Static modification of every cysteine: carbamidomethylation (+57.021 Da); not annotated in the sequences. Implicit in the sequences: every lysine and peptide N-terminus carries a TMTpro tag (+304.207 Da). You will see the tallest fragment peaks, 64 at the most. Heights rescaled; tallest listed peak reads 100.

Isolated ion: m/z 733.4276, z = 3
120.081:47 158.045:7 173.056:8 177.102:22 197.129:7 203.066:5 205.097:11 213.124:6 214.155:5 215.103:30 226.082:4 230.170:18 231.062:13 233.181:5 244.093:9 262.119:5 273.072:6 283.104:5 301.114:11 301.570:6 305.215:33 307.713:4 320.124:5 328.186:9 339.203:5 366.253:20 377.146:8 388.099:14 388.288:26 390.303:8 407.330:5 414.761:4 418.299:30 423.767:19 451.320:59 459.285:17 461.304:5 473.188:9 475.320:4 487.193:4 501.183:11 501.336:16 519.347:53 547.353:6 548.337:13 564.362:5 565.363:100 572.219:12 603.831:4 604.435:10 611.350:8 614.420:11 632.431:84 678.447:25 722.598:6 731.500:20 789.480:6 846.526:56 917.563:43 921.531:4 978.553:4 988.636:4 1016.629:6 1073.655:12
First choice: LTIVDAVGFGDQINK - secure, 99%
Mods: only the fixed ones
Formula: C87[13C]14H166N20[15N]4O29
Cleavages seen: 13 of 14
Source protein: Septin-8 (Septin8, B0BNF1)
Order not shown by the fragments: D11-Q12
Identified fragments: imm F at 120.081; internal GD at 173.056; internal GF-CO at 177.102; internal GF at 205.097; internal VD at 215.103; internal DQ at 244.093; internal GFG at 262.119; internal GDQ at 301.114; whole tag at 305.215; internal FGD at 320.124; internal IVD at 328.186; internal GFGD at 377.146; a1 at 390.303; b1 at 418.299; y1 at 451.320; b2-H2O at 501.336; b2 at 519.347; y2-H2O at 547.353; y2-NH3 at 548.337; y2 at 565.363; a3 at 604.435; b3-H2O at 614.420; b3 at 632.431; y3 at 678.447; b4 at 731.500; y4-NH3 at 789.480; b5 at 846.526; b6 at 917.563; y5 at 921.531; y6 at 978.553; a7 at 988.636; b7 at 1016.629; b8 at 1073.655

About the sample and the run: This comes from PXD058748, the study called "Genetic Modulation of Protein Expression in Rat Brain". Sample from Rattus norvegicus. Experimental condition: material: whole brain. The proteins had been digested by trypsin. The peptide ions were fragmented by HCD; the mass spectrometer was Orbitrap Fusion.